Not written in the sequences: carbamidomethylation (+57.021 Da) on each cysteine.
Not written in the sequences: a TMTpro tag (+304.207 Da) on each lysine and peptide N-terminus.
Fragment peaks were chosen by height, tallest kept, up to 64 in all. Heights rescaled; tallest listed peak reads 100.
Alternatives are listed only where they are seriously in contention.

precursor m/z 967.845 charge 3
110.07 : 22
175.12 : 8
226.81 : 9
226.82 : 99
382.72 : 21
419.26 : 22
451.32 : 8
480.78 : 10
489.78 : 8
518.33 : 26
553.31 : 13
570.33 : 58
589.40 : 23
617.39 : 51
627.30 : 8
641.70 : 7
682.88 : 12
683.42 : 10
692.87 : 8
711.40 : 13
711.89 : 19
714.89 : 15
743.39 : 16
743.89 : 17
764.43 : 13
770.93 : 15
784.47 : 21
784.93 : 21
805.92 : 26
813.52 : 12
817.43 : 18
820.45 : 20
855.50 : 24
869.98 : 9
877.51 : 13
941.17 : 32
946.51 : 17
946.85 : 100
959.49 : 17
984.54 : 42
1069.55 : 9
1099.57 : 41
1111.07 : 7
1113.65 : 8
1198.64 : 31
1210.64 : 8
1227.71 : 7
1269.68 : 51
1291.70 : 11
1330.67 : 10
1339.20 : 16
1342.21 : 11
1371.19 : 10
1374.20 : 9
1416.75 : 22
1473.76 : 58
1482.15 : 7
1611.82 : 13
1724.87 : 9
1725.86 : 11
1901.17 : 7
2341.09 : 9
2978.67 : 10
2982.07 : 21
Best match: NVVM(+15.99)ITAQNHGFAVDEATLPANLR
Chance of being right: 0.99
Could also be: -
Calculated mass: 2900.5139 Da | Bond coverage: 18 of 23 | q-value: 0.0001 | Order taken from the database: T6-Q8, P20-L23
What each peak is:
110.07 : 22 = immonium H
175.12 : 8 = y1
226.81 : 9 = ?
226.82 : 99 = ?
382.72 : 21 = ?
419.26 : 22 = b1
451.32 : 8 = ?
480.78 : 10 = ?
489.78 : 8 = ?
518.33 : 26 = b2
553.31 : 13 = y5-NH3
570.33 : 58 = y5
589.40 : 23 = a3
617.39 : 51 = b3
627.30 : 8 = ?
641.70 : 7 = ?
682.88 : 12 = ?
683.42 : 10 = y6
692.87 : 8 = ?
711.40 : 13 = ?
711.89 : 19 = ?
714.89 : 15 = b10²⁺
743.39 : 16 = b11²⁺
743.89 : 17 = b11²⁺ M+1
764.43 : 13 = b4
770.93 : 15 = ?
784.47 : 21 = y7
784.93 : 21 = ?
805.92 : 26 = y15²⁺
813.52 : 12 = b5-CH4SO
817.43 : 18 = ?
820.45 : 20 = ?
855.50 : 24 = y8
869.98 : 9 = ?
877.51 : 13 = b5
941.17 : 32 = ?
946.51 : 17 = parent-CH4SO³⁺
946.85 : 100 = ?
959.49 : 17 = b15²⁺
984.54 : 42 = y9
1069.55 : 9 = y20²⁺
1099.57 : 41 = y10
1111.07 : 7 = ?
1113.65 : 8 = ?
1198.64 : 31 = y11
1210.64 : 8 = ?
1227.71 : 7 = ?
1269.68 : 51 = y12
1291.70 : 11 = b9
1330.67 : 10 = ?
1339.20 : 16 = ?
1342.21 : 11 = ?
1371.19 : 10 = ?
1374.20 : 9 = ?
1416.75 : 22 = y13
1473.76 : 58 = y14
1482.15 : 7 = ?
1611.82 : 13 = ?
1724.87 : 9 = y16
1725.86 : 11 = ?
1901.17 : 7 = ?
2341.09 : 9 = ?
2978.67 : 10 = ?
2982.07 : 21 = ?

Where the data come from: The proteins were cleaved with trypsin. The measurements were made on Orbitrap Fusion Lumos.